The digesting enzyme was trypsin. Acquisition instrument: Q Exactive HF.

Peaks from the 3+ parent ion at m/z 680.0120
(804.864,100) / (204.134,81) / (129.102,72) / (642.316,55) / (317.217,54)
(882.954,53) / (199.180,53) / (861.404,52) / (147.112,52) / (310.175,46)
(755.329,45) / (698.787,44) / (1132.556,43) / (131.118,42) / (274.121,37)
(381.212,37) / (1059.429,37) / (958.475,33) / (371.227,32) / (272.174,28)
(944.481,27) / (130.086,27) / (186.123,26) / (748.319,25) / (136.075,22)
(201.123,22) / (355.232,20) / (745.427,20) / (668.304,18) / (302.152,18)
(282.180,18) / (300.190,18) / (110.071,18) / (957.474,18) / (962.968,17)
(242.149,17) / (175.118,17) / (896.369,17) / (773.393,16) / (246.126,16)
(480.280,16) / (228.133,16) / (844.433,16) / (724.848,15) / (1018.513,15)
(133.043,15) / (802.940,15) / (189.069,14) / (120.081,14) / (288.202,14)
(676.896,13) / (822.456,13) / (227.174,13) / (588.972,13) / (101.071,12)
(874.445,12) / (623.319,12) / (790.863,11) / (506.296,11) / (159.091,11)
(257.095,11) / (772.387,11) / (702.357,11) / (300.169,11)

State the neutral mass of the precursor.
Mass (neutral) 2037.014 Da, computed as (m/z − 1.00728) × 3.

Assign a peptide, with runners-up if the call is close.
{"LC[+57.0215]C[+57.0215]DHENVRPDIVILGK": "firm, 99%"}

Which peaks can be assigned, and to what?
[(147.112, "y1"), (204.134, "y2"), (317.217, "y3"), (676.896, "y12++"), (745.427, "y13++"), (802.940, "y14++"), (882.954, "y15++"), (588.972, "y15+++"), (962.968, "y16++"), (642.316, "y16+++"), (274.121, "b2"), (698.787, "b11++"), (755.329, "b12++"), (804.864, "b13++"), (861.404, "b14++"), (129.102, "y1-H2O"), (130.086, "y1-NH3"), (186.123, "y2-H2O"), (300.190, "y3-NH3"), (874.445, "y15-NH3++"), (246.126, "a2"), (110.071, "Imm-H"), (133.043, "Imm-C(cam)")]